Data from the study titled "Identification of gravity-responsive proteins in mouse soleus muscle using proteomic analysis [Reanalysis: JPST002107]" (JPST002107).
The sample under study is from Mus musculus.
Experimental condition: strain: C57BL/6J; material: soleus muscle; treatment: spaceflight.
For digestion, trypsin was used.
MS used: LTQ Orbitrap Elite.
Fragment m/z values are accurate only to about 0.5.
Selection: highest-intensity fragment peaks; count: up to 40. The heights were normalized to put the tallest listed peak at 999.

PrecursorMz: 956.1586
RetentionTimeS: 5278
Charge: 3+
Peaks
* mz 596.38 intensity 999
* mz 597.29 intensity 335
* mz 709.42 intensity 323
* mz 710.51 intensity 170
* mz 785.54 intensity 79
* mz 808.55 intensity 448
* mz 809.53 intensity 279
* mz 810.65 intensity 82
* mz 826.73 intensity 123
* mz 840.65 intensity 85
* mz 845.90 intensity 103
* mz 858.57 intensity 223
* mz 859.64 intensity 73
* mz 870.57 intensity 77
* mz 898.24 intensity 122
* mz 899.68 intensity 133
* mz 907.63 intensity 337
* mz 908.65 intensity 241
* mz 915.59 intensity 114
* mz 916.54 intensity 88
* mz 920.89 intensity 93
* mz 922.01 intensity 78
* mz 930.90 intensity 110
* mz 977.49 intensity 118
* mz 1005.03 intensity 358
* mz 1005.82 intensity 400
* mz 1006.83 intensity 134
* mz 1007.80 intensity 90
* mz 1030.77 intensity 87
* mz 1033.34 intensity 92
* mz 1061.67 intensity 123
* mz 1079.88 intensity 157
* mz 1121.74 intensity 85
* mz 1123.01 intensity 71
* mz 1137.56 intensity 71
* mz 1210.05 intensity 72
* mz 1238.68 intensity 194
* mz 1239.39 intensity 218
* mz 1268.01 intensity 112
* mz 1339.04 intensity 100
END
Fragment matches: 596.38 = y6, 709.42 = y7, 808.55 = y8, 907.63 = y9, 1121.74 = y11, 870.57 = y16++, 1005.03 = y18++, 1061.67 = y19++, 1238.68 = y22++, 858.57 = b8, 930.90 = b16++, 1079.88 = b19++, 597.29 = y6 iso1, 710.51 = y7 iso1, 809.53 = y8 iso1, 859.64 = b8 iso1, 908.65 = y9 iso1
Best hit: GYLGPEQLPD(cam)C(cam)LKGC(cam)DVVVIPAGVPR
Est. probability: 0.30
Other possibilities: GYLGPEQLPDC(cam)LK(cam)GC(cam)DVVVIPAGVPR, probability 0.10; anything else, probability 0.60
Precursor neutral mass: 2865.454 Da